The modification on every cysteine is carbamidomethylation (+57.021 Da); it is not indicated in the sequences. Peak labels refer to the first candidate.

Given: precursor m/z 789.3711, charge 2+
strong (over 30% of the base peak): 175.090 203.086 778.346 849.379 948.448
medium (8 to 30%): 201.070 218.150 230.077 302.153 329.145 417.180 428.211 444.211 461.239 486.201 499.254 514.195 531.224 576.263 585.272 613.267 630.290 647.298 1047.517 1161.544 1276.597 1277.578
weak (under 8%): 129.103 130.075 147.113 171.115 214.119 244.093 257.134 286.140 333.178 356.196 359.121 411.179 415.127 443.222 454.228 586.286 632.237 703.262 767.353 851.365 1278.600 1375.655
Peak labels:
129.103 → y1-H2O
147.113 → y1
171.115 → internal AV
175.090 → a2
203.086 → b2
214.119 → internal NV
218.150 → y2
230.077 → internal DN
244.093 → internal DQ
286.140 → internal AVD
302.153 → b3
329.145 → internal VDN
333.178 → y3
359.121 → internal DQD
417.180 → b4
428.211 → internal VDNV
443.222 → y4-H2O
444.211 → y4-NH3
461.239 → y4
514.195 → b5-NH3
531.224 → b5
576.263 → y5
613.267 → b6-NH3
630.290 → b6
647.298 → y6
778.346 → y7
849.379 → y8
948.448 → y9
1047.517 → y10
1276.597 → y12
1375.655 → y13
Assignment: MAVDNVVAMADQDAK [99%]
Modifications: none | Molecular formula: C64H108N18O24S2 | Error: +3.2 ppm | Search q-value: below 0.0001 | Species: Brucella abortus | Order not shown by the fragments: M1-A2

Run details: The sample originates from Brucella abortus. Recorded for this sample: strain: 104-M; material: cells. The protein sample was treated with trypsin for digestion. The experiment used Q Exactive as its mass spectrometer.